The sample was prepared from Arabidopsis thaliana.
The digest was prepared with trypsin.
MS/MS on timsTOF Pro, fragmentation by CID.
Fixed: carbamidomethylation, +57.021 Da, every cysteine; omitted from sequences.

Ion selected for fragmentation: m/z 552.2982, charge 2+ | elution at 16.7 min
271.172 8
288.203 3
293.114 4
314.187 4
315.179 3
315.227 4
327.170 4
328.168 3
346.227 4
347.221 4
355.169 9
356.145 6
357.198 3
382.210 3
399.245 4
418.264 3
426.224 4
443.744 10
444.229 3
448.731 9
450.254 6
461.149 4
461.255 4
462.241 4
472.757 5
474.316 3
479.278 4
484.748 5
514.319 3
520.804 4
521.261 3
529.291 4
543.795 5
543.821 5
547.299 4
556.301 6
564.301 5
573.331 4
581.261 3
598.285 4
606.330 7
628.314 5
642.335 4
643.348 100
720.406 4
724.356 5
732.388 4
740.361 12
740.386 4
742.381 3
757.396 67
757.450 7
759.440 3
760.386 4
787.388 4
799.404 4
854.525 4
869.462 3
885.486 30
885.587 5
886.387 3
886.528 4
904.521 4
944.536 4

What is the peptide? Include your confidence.
FAKNPEEIR
Certainty: 95%

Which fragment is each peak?
- 288.203: y2
- 643.348: y5
- 757.396: y6
- 885.486: y7
- 461.255: b4
- 399.245: y3-H2O
- 740.361: y6-NH3
- 444.229: b4-NH3
- 543.795: precursor-NH3++
- 314.187: int(AKN)

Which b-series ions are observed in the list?
b4.

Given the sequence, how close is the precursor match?
m/z calculated: 552.2958. Resulting error: +4.3 ppm.

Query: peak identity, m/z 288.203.
What appears at m/z 288.203 is y2, namely the last 2 residues (IR), charge 1+.